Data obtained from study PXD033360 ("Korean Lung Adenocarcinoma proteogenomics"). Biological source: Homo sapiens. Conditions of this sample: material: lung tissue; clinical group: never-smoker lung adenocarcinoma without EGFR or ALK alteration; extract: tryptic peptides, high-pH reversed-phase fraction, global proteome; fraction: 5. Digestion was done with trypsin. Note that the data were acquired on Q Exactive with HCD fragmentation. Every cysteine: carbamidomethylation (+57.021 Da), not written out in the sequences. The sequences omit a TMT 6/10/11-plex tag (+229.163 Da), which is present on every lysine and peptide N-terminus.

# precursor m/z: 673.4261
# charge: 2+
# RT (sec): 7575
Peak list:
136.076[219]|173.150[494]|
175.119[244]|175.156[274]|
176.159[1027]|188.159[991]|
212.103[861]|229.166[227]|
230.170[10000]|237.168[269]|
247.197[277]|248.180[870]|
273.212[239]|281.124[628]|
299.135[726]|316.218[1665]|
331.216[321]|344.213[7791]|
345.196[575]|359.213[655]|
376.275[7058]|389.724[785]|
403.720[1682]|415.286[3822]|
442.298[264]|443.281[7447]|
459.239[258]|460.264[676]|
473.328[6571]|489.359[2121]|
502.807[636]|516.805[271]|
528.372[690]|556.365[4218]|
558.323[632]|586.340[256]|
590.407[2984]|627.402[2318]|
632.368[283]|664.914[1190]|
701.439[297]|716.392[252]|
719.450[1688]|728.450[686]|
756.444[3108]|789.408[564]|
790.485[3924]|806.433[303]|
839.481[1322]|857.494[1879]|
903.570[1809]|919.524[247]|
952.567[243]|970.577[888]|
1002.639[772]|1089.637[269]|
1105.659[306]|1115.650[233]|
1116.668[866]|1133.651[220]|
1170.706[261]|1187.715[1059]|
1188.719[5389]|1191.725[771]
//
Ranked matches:
1. NVIAETIK [99%]
Formula: C55[13C]8H110N12[15N]2O17; Calculated mass: 1344.8382 Da; Precursor mass error: -0.4 ppm; Bond coverage: 7 of 7; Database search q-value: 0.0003; From protein: Bcl-2-like protein 15 (BCL2L15, Q5TBC7); Position in protein: 74-81; Protein's organism: Homo sapiens
Explained peaks: y1 at 376.275 | y2 at 489.359 | y3 at 590.407 | y4 at 719.450 | y5 at 790.485 | y6 at 903.570 | y7 at 1002.639 | b1 at 344.213 | b2 at 443.281 | b3 at 556.365 | b4 at 627.402 | b5 at 756.444 | b6 at 857.494 | b7 at 970.577 | y4-H2O at 701.439 | b6-H2O at 839.481 | b7-H2O at 952.567 | a1 at 316.218 | a2 at 415.286 | a3 at 528.372 | a5 at 728.450 | parent-NH3(2+) at 664.914 | intact tag at 230.170